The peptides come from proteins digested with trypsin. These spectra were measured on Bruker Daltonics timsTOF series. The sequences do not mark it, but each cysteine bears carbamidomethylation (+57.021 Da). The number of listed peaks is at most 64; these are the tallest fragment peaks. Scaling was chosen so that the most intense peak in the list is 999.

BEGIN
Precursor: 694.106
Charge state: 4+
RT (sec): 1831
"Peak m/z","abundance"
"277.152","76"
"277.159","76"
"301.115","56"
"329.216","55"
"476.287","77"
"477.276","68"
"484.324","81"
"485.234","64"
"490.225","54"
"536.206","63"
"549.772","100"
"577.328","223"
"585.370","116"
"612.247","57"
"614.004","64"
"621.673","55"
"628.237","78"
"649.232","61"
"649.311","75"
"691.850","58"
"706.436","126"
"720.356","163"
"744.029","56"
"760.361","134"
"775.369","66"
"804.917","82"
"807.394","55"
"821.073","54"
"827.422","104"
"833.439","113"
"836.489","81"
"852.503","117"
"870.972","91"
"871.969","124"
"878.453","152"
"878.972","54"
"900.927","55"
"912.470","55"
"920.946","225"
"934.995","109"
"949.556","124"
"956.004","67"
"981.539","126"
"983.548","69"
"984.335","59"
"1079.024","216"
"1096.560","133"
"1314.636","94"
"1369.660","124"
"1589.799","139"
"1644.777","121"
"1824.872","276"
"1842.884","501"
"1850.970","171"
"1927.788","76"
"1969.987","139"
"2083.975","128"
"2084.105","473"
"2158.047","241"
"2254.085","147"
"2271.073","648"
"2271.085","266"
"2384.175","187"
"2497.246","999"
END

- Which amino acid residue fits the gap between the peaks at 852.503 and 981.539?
  Gap of 129.036 observed, consistent with residue mass 129.043 for glutamate (E).

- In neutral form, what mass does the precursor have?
  Subtract 1.00728 from the m/z and multiply the result by 4: 2772.395 Da.

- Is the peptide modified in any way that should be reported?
  The answer is no.

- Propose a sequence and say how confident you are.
  YILLNGEKPTQEQYDEFKTTVTR
Probability: 99%
Also possible: -

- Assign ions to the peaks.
  476.287 (y4) | 577.328 (y5) | 852.503 (y7) | 981.539 (y8) | 1096.560 (y9) | 1644.777 (y13) | 1842.884 (y15) | 1079.024 (y18^2) | 2271.085 (y19) | 2384.175 (y20) | 2497.246 (y21) | 277.152 (b2) | 1369.660 (y11-18) | 1824.872 (y15-18) | 2254.085 (y19-17) | 301.115 (int NGE)

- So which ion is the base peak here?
  For m/z 2497.246, the assignment is y21: the last 21 residues (LLNGEKPTQEQYDEFKTTVTR), charge 1+.

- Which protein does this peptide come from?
  Citrate synthase (gltA, P0ABH7, Escherichia coli), residues 88 to 110.